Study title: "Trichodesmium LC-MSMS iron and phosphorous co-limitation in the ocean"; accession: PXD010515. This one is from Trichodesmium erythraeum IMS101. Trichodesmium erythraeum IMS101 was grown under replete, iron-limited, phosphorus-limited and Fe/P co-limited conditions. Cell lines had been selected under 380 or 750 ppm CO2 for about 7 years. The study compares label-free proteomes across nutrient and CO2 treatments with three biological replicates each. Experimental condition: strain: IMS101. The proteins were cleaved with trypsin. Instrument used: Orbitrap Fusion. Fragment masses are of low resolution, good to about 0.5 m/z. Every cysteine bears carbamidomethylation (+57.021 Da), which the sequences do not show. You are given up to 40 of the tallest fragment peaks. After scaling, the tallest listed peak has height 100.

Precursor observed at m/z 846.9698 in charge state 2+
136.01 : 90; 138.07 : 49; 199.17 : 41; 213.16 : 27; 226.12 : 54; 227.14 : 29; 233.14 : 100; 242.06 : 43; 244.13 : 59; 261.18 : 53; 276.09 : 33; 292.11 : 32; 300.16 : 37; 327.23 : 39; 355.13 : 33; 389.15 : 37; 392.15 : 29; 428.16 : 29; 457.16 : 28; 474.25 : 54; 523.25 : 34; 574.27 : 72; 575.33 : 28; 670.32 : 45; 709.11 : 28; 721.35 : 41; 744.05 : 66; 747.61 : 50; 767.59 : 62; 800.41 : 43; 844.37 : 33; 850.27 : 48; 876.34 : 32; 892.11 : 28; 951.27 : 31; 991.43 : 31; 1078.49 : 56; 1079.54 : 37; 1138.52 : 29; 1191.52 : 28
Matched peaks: 244.13 y2; 800.41 y7; 1078.49 y9; 1191.52 y10; 261.18 b2; 389.15 b4; 226.12 y2-H2O; 233.14 a2; 474.25 a5; 392.15 y7-H2O²⁺ or y7-NH3²⁺; 136.01 imm(Y); 1079.54 y9 isotope
Matches: {"FIAGLLDYLNNSKPK": "90%"}
Modifications: none; Molecular formula: C79H125N19O22; Monoisotopic mass: 1691.9247 Da; Mass error: +0.2 ppm; Explained intensity: 37%; Protein: ATP synthase subunit alpha (atpA, Q112Z6); Position in protein: 457-471; Organism: Trichodesmium erythraeum; Residues whose order the peaks leave open: F1-I2, A3-G4, D7-Y8, L9-K13, P14-K15